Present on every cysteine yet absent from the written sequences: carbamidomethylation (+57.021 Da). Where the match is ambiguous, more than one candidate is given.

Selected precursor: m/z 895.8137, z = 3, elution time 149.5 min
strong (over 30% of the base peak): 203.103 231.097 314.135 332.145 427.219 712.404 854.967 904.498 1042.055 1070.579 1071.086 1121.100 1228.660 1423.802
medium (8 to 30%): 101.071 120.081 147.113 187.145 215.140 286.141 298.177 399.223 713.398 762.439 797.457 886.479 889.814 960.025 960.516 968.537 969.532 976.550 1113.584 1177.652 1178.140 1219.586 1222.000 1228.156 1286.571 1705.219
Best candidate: TETITGFQVDAVPANGQTPIQRTIK
Confidence in the match: strong, 90%
Modified residues: none
Error: +2.2 ppm
Intensity explained: 83%
Peak assignments: y1 at 147.11; y13 at 1423.80; y13²⁺ at 712.40; y15²⁺ at 797.46; y16²⁺ at 854.97; y17²⁺ at 904.50; y18²⁺ at 968.54; y19²⁺ at 1042.06; y20²⁺ at 1070.58; y21²⁺ at 1121.10; y22²⁺ at 1177.65; y23²⁺ at 1228.16; b2 at 231.10; b3 at 332.15; y18-NH3²⁺ at 960.03; b3-H2O at 314.14; b4-H2O at 427.22; a2 at 203.10; p-H2O³⁺ at 889.81; int TI-CO at 187.15; int TI at 215.14; int VDA at 286.14; immonium Q at 101.07; immonium F at 120.08; y20²⁺ 13C at 1071.09; y23²⁺ 13C at 1228.66

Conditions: Sample organism: Homo sapiens. Conditions of this sample: method: Q Exactive, LC-MS/MS. The peptides result from digestion with trypsin. The data were collected using HCD fragmentation.